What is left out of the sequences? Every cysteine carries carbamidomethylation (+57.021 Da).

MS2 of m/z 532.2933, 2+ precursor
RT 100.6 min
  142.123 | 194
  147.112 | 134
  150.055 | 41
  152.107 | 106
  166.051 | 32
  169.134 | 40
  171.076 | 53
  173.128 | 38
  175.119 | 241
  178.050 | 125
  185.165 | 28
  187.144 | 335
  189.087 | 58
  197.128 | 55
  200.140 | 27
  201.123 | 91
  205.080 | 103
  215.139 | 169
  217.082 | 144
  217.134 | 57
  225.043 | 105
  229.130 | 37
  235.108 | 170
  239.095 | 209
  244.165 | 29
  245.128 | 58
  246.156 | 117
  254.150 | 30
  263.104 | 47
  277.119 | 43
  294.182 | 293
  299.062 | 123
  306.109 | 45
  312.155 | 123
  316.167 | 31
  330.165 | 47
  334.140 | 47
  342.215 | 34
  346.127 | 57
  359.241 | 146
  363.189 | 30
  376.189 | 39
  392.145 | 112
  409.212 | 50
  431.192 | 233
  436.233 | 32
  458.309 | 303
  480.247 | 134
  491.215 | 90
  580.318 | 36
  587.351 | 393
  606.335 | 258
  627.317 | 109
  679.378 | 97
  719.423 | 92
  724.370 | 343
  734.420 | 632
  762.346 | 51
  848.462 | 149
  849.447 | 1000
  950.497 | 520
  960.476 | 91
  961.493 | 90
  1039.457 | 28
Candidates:
- LTDFEVLAR (firm, 99%)
Elemental formula: C48H78N12O15
Monoisotopic mass: 1062.5710 Da
Mass error: +1.0 ppm
Order not fixed by the main ion series: none
Fragment assignments: {"175.119": "y1", "187.144": "a2", "189.087": "internal TD-CO", "197.128": "b2-H2O", "215.139": "b2", "217.082": "internal TD", "229.130": "y2-NH3", "235.108": "internal DF-CO", "246.156": "y2", "263.104": "internal DF", "277.119": "internal FE", "294.182": "y5++", "312.155": "b3-H2O", "330.165": "b3", "342.215": "y3-NH3", "359.241": "y3", "376.189": "internal FEV", "392.145": "internal DFE", "458.309": "y4", "491.215": "internal DFEV", "587.351": "y5", "734.420": "y6", "849.447": "y7", "950.497": "y8"}

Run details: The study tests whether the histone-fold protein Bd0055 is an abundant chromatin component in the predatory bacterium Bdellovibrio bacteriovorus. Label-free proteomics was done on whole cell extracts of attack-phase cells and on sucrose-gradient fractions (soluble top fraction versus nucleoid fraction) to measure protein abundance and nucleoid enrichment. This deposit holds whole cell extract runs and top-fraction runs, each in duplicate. Digestion: trypsin. These are HCD spectra.